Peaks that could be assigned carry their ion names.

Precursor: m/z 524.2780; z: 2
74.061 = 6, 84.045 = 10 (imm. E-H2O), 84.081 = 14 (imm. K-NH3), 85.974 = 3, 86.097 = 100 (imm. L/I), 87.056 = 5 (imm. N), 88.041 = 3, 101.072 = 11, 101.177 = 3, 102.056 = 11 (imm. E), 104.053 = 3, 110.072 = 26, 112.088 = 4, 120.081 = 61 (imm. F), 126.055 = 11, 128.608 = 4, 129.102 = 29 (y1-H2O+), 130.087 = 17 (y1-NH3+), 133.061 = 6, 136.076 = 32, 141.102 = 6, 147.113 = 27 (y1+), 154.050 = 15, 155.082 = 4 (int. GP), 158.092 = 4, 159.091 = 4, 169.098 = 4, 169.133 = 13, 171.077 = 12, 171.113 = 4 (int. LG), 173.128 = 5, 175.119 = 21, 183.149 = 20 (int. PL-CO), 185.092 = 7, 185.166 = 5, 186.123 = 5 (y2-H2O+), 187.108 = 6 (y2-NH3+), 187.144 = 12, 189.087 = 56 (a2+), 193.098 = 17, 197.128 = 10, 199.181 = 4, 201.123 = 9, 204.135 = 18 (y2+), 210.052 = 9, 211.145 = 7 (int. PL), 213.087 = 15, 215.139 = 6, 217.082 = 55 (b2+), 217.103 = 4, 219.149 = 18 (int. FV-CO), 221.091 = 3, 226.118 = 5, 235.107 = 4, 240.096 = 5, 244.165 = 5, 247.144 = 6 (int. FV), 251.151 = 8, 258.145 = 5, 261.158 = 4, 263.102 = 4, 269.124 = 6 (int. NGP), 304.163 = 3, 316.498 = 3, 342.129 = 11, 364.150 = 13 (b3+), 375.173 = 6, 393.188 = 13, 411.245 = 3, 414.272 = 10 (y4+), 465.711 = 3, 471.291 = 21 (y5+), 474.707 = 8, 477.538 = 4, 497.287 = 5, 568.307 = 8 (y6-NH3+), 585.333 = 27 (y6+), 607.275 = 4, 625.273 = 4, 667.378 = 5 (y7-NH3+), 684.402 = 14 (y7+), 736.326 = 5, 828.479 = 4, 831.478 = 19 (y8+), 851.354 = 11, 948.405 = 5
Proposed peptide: SEFVNGPLGK
Estimated confidence: 0.99
Modified residues: none
Molecular formula: C47H74N12O15
Calculated monoisotopic mass: 1046.5397 Da
Precursor mass error: +1.7 ppm
Intensity explained: 58%
Cleavages seen: 7 of 9
From protein: Lipase maturation factor (CELE_K11G12.6, Q2L6Y0)
Residues: 573-582
Species: Caenorhabditis elegans
Order not shown by the fragments: S1-E2, P7-L8

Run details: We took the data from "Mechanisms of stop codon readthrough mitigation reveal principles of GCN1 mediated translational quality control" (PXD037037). Organisms in this study: Caenorhabditis elegans and Homo sapiens. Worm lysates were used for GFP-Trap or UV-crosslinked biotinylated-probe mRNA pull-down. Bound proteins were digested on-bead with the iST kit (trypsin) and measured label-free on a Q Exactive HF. The protease used was trypsin. Which instrument and fragmentation? Q Exactive HF and HCD.